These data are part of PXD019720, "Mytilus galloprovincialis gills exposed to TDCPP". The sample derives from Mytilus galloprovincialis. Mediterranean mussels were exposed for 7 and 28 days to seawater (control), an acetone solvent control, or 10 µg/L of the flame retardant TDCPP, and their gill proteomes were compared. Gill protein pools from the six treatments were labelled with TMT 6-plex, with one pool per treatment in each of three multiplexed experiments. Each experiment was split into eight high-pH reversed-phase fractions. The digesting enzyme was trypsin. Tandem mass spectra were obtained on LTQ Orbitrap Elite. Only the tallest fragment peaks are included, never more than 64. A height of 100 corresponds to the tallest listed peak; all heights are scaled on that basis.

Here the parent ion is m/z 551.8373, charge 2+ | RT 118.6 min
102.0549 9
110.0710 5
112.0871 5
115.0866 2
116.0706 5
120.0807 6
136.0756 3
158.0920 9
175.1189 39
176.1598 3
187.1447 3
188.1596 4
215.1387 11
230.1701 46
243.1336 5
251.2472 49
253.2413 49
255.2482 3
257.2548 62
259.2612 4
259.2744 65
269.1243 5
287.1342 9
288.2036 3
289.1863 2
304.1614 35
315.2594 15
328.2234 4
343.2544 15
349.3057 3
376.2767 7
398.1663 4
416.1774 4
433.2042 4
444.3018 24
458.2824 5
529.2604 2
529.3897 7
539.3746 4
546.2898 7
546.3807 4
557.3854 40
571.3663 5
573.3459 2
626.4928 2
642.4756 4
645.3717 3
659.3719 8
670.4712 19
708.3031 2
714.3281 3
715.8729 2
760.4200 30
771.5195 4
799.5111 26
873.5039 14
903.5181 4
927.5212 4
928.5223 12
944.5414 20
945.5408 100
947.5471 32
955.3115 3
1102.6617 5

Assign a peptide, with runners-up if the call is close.
[TMT6plex]-ITLLEER
P(correct): 0.99

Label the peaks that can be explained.
102.0549: imm E
112.0871: imm R-NH3
158.0920: y1-NH3
175.1189: y1
230.1701: cleaved tag
287.1342: y2-NH3
304.1614: y2
315.2594: a1
328.2234: internal TLL
343.2544: b1
416.1774: y3-NH3
433.2042: y3
444.3018: b2
529.2604: y4-NH3
529.3897: a3
539.3746: b3-H2O
546.2898: y4
557.3854: b3
642.4756: a4
659.3719: y5
670.4712: b4
760.4200: y6
771.5195: a5
799.5111: b5
1102.6617: parent

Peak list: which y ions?
y1, y2, y3, y4, y5 and y6.